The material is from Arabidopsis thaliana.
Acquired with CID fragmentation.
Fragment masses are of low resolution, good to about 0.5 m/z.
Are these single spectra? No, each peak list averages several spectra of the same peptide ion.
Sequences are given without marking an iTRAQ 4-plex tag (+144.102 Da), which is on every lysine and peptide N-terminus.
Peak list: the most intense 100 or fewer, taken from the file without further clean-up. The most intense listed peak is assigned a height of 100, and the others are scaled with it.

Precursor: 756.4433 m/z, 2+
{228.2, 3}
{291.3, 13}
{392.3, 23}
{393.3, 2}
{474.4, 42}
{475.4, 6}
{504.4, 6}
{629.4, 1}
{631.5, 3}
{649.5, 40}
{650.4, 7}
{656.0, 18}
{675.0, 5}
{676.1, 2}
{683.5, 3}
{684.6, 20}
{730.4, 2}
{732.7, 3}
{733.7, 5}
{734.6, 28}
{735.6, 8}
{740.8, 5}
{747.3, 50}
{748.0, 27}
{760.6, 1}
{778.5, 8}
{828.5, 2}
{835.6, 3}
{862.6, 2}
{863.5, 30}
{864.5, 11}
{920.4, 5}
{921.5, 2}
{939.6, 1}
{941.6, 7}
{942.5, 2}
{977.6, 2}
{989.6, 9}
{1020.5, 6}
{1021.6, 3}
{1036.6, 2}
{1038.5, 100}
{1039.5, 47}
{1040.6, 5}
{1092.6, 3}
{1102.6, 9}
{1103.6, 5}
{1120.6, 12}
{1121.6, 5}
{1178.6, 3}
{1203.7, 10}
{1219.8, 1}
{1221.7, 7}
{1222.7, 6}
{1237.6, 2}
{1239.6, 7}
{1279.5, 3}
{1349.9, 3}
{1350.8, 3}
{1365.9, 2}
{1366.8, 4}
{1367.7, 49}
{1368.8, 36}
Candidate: GKPYEGSITK - 0.99
Chemical formula: C60[13C]9H114N15[15N]3O19 | Calculated mass: 1510.8721 Da | Protein match: Aminomethyltransferase, mitochondrial (GDCST, O65396) | Residues: 387-396 | Taxon: Arabidopsis thaliana
Peak annotations: 1038.5 is y8; 747.3 is prec-H2O²⁺; 1039.5 is y8 isotope; 474.4 is b2; 649.5 is y5; 863.5 is b5; 734.6 is b4; 392.3 is y2; 656.0 is y9²⁺; 291.3 is y1; 1120.6 is b8; 864.5 is b5 isotope; 1203.7 is b9-H2O; 989.6 is b7-H2O; 1102.6 is b8-H2O; 735.6 is b4 isotope; 778.5 is y6; 941.6 is y7; 650.4 is y5 isotope; 1221.7 is b9; 1020.5 is y8-H2O; 475.4 is b2 isotope; 1222.7 is b9 isotope; 920.4 is b6; 1121.6 is b8 isotope; 1092.6 is a8; 835.6 is a5; 631.5 is y5-H2O; 393.3 is y2 isotope; 942.5 is y7 isotope; 921.5 is b6 isotope; 760.6 is y6-H2O